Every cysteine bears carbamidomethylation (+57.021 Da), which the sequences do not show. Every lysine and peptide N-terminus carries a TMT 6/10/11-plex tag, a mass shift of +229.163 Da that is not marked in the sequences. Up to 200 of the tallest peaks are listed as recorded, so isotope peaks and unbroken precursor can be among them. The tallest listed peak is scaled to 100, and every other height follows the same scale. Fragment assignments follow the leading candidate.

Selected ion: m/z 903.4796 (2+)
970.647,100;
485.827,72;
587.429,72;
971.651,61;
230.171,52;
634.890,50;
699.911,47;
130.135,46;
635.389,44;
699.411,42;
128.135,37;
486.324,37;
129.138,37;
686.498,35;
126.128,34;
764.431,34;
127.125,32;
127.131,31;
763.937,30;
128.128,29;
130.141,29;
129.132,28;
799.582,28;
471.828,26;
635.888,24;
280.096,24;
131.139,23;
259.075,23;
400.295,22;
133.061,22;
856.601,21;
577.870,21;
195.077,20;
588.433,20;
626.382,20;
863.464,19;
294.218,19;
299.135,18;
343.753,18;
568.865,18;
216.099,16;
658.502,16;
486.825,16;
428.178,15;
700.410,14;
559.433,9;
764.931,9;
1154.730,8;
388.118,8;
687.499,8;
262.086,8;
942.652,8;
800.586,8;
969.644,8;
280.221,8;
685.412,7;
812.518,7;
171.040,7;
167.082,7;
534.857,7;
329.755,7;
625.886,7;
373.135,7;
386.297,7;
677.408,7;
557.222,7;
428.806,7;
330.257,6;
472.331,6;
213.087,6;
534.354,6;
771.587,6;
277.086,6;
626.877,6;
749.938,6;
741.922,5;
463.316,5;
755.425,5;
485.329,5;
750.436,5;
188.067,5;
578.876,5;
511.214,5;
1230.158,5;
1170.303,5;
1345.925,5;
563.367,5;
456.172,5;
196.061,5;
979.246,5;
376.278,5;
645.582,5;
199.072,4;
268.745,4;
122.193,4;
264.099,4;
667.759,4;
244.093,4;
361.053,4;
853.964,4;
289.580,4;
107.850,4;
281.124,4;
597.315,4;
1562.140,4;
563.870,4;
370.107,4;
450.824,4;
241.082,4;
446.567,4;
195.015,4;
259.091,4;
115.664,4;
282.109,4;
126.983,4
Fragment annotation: {"970.647": "b5", "587.429": "b1", "971.651": "b5 isotope", "230.171": "intact tag", "634.890": "b8 2+", "699.911": "b9 2+ isotope", "130.135": "reporter ion", "635.389": "b8 2+ isotope", "699.411": "b9 2+", "128.135": "reporter ion", "129.138": "reporter ion", "686.498": "b2", "126.128": "reporter ion", "127.125": "reporter ion", "127.131": "reporter ion", "763.937": "b10 2+", "128.128": "reporter ion", "130.141": "reporter ion", "129.132": "reporter ion", "799.582": "b3", "635.888": "b8 2+ 2nd isotope", "280.096": "y2", "131.139": "reporter ion", "259.075": "int EM[+15.9949]-H2O", "133.061": "y1", "856.601": "b4", "577.870": "b7 2+", "588.433": "b1 isotope", "626.382": "b8-NH3 2+", "299.135": "int NPS", "568.865": "b7-H2O 2+", "216.099": "y2-CH4SO", "658.502": "a2", "428.178": "int PSNE", "700.410": "b9 2+ 2nd isotope", "559.433": "a1", "1154.730": "b7", "687.499": "b2 isotope", "262.086": "y2-H2O", "942.652": "a5", "800.586": "b3 isotope", "534.857": "b6 2+ isotope", "625.886": "b8-H2O 2+", "373.135": "int NEE", "557.222": "int PSNEE", "534.354": "b6 2+", "771.587": "a3", "277.086": "int EM[+15.9949]", "755.425": "b10-NH3 2+", "244.093": "int NE", "281.124": "int NPS-H2O", "241.082": "int EE-H2O", "259.091": "int EE"}
Putative peptide: KVLGNPSNEEM[+15.9949]N
Estimated confidence: secure, 99%
Alternatives: nothing close
PTMs: oxidation on M11; Chemical formula: C70[13C]8H130N18[15N]2O26S; Mass error: +2.9 ppm; Share of listed intensity explained: 70%; Bond coverage: 11 of 11; From protein: Myosin light chain 1/3, skeletal muscle isoform (Myl1, P05977); Taxon: Mus musculus; Order not shown by the fragments: none

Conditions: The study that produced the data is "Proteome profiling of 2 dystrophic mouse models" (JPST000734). The sample was taken from Mus musculus. Protease used: trypsin. Spectra were recorded on Q Exactive using HCD fragmentation.